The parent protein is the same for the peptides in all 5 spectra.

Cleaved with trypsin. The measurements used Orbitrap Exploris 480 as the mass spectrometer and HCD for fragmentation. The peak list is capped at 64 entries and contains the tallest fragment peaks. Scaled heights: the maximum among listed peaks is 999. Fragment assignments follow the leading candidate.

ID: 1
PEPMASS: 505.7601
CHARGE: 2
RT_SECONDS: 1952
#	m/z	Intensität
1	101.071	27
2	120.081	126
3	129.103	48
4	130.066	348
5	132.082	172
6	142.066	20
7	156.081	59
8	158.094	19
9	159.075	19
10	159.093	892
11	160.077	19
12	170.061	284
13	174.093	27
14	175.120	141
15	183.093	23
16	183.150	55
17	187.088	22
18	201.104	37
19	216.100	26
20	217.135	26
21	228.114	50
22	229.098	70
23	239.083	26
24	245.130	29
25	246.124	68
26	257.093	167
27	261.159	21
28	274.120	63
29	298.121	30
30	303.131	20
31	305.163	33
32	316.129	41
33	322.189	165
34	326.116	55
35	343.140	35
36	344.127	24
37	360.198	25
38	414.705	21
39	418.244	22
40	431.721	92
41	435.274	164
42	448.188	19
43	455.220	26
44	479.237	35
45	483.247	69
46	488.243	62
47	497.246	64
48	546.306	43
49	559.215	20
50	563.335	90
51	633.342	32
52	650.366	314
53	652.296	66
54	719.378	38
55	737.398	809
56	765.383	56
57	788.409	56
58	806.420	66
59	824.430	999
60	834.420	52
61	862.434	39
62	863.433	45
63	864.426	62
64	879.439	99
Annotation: y1 +R at 175.120, y2 +F at 322.189, y3 +L at 435.274, y4 +Q at 563.335, y5 +S at 650.366, y6 +S at 737.398, y7 +S at 824.430, b2 +WS at 274.120, b4 +SS at 448.188, y1-NH3 at 158.094, y2-NH3 at 305.163, y3-NH3 at 418.244, y4-NH3 at 546.306, y5-NH3 at 633.342, y6-H2O 2+ at 360.198, y7-H2O at 806.420, b3-H2O at 343.140, b5-NH3 at 559.215, a2 at 246.124, precursor-NH3 2+ at 497.246, int SQ at 216.100, int LF at 261.159, int SSQ at 303.131, Imm-Q at 101.071, Imm-F at 120.081, Imm-W at 159.093
What it could be:
1. WSSSQLFR	confident, 99%

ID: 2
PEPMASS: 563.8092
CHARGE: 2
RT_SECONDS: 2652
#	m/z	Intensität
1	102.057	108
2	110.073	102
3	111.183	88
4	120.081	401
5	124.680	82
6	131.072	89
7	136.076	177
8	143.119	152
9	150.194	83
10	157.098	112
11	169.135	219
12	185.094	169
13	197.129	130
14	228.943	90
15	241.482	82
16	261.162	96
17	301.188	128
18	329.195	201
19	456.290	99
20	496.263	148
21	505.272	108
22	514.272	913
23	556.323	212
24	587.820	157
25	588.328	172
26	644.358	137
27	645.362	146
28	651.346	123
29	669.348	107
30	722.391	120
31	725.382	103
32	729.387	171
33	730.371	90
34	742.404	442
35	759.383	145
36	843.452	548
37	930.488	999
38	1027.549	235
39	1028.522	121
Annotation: y3 +GPR at 329.195, y5 +NL at 556.323, y6 +W at 742.404, y7 +T at 843.452, y8 +S at 930.488, y9 2+ +P at 514.272, b2 +VP at 197.129, y6-NH3 at 725.382, y9-H2O 2+ at 505.272, a2 at 169.135, int PS-CO at 157.098, int PS at 185.094
What it could be:
1. VPSTWNLGPR	confident, 99%

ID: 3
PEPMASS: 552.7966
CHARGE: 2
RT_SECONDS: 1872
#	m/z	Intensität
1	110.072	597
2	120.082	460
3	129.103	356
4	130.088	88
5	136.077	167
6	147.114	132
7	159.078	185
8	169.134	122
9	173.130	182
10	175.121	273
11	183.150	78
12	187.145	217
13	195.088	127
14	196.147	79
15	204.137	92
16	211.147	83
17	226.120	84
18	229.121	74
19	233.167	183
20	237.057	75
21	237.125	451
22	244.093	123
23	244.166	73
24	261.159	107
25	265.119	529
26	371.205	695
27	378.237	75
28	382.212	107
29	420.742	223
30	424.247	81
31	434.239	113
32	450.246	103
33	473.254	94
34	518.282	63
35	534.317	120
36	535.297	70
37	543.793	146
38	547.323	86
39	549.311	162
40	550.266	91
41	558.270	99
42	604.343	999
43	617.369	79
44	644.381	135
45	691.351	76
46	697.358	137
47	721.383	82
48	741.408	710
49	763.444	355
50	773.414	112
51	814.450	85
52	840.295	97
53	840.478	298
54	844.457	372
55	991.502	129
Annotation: y1 +R at 175.121, y4 +AST at 434.239, y5 +L at 547.323, y6 +G at 604.343, y7 +H at 741.408, y7 2+ at 371.205, y8 +V at 840.478, y8 2+ at 420.742, b2 +TY at 265.119, b5 +VHG at 558.270, a2 at 237.125, precursor-H2O 2+ at 543.793, int AS at 159.078, int HG at 195.088, Imm-H at 110.072, Imm-Y at 136.077
What it could be:
1. TYVHGLASTR	confident, 99%

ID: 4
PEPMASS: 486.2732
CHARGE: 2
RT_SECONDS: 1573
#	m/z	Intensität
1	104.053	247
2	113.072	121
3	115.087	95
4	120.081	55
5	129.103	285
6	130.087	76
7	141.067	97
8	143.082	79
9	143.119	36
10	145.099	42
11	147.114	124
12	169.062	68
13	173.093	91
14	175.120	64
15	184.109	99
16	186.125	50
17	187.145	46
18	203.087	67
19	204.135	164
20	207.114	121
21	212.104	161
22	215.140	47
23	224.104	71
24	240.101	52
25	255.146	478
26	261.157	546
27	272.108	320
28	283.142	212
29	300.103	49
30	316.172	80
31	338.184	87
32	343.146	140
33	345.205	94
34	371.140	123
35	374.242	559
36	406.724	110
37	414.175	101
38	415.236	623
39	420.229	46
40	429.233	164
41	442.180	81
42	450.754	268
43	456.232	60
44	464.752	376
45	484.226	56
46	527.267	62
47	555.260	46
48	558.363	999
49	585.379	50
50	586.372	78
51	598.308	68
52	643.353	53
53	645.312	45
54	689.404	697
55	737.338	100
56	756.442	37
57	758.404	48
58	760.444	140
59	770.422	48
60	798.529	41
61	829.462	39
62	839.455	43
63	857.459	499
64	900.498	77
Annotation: y1 +K at 147.114, y2 +G at 204.135, y3 +G at 261.157, y4 +L at 374.242, y6 +AI at 558.363, y7 +M at 689.404, y7 2+ at 345.205, y8 +A at 760.444, y9 +S(-18.01) at 829.462, y9 2+ at 415.236, y10 +A at 900.498, y10 2+ at 450.754, b2 +AA at 143.082, b3 +S(-18.01) at 212.104, b4 +A at 283.142, b7 +MAI at 598.308, y1-H2O at 129.103, y1-NH3 at 130.087, y2-H2O at 186.125, y9-NH3 2+ at 406.724, a2 at 115.087, a3 at 184.109, a4 at 255.146, int AS(-18.01)-CO at 113.072, int AS(-18.01) at 141.067, int AM at 203.087, int S(-18.01)AM at 272.108, int MAI at 316.172, int AS(-18.01)AM at 343.146, Imm-M at 104.053
What it could be:
1. AAS(-18.01)AMAILGGK	fairly confident, 90%

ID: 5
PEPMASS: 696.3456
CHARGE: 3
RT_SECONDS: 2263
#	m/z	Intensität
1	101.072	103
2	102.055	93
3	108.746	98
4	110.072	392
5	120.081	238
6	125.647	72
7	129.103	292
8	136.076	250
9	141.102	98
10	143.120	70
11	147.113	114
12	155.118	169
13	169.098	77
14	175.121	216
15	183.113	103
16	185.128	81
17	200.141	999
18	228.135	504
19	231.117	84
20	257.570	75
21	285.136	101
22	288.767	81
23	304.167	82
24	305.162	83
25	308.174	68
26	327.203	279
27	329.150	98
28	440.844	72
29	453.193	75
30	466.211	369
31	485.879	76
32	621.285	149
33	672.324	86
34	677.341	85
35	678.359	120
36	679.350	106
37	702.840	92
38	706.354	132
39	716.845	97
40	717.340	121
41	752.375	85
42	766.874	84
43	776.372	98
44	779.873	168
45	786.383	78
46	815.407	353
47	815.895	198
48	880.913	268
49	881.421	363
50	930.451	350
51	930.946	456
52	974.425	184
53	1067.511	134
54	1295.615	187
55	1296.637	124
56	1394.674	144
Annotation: y2 +FY at 329.150, y3 +H at 466.211, y5 +LV at 678.359, y6 +H at 815.407, y7 +D at 930.451, y8 +H at 1067.511, y10 2+ +YL at 672.324, y12 2+ +SQ at 779.873, y14 2+ +MA at 880.913, b2 +NL at 228.135, b3 +V at 327.203, a2 at 200.141, int VM at 231.117, int HF at 285.136, Imm-Q at 101.072, Imm-H at 110.072, Imm-F at 120.081, Imm-Y at 136.076, y14 2+ 13C at 881.421
What it could be:
1. NLVMASQYLHDHLVHFY	confident, 99%

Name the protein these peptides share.
Periplasmic [NiFe] hydrogenase large subunit (C3Y92_13770, A0A4V0YR16, Solidesulfovibrio carbinolicus).

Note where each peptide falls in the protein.
WSSSQLFR (43-50), TYVHGLASTR (76-85), NLVMASQYLHDHLVHFY (104-120), AASAMAILGGK (215-225), VPSTWNLGPR (497-506).

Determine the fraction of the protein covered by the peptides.
56 of 564 residues covered (10%).